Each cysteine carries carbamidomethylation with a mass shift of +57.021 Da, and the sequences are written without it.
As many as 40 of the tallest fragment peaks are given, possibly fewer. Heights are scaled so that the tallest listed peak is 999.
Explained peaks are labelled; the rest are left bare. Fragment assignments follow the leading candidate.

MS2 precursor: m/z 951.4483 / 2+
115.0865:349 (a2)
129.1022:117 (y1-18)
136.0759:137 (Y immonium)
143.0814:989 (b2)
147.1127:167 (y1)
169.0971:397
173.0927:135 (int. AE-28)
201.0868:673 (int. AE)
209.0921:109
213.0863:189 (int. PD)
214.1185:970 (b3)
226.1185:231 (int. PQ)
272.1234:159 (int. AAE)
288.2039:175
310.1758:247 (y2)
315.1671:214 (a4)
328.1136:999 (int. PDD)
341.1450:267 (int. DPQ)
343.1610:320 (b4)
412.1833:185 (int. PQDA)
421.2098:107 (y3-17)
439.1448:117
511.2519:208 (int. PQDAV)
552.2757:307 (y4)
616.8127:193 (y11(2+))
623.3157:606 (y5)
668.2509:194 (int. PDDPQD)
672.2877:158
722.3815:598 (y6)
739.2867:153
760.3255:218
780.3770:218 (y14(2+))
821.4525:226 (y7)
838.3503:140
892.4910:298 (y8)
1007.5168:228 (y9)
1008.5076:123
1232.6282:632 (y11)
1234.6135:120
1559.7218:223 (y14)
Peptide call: AAAEPDDPQDAVVANQYK - confident
Mods: none
Calculated monoisotopic mass: 1900.8803 Da
Share of listed intensity explained: 86%
Backbone bonds with an ion: 12 of 17
From protein: Ubiquitin-conjugating enzyme E2 K (UBE2K, P61086)
Order not shown by the fragments: P5-D7, P8-Q9, N15-Q16

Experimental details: The sample under study is from Homo sapiens. The sample: run type: fraction series; material: post-mortem brain tissue; clinical group: dementia; fraction: ERLIC fraction 15. Fragmented by HCD.